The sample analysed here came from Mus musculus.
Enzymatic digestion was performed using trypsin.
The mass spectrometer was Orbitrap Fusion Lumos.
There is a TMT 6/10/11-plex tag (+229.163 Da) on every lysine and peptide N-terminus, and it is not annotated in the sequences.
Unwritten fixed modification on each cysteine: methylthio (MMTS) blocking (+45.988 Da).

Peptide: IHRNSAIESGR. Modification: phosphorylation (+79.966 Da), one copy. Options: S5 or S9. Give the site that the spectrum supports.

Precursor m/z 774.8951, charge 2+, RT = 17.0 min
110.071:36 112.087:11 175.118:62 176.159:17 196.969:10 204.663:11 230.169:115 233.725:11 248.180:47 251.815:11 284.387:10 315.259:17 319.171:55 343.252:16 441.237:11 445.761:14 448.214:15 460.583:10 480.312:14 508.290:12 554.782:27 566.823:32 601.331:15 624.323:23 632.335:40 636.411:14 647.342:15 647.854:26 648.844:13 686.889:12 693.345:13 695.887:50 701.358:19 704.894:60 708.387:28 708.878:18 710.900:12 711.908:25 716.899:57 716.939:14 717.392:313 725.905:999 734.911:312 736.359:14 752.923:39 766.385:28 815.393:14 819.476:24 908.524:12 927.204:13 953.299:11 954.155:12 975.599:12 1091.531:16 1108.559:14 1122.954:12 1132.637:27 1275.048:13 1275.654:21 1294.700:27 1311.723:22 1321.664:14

Site: S5. Peptide: IHRNS(ph)AIESGR. Putting the modification on S5 matches y3 at 319.171, y4 at 448.214 and y6 at 632.335; putting it on S9 does not.

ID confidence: 99%
Marked peaks: 175.118 y1, 319.171 y3, 448.214 y4, 632.335 y6, 343.252 b1, 480.312 b2, 636.411 b3, 701.358 y7-98, 815.393 y8-98, 1108.559 y10-98, 554.782 y10-98^2+, 819.476 b5-98, 445.761 b6-98^2+, 1132.637 b8-98, 566.823 b8-98^2+, 315.259 a1, 725.905 prec-98^2+, 766.385 prec-17^2+, 110.071 H immonium, 112.087 R-17 immonium, 230.169 tag ion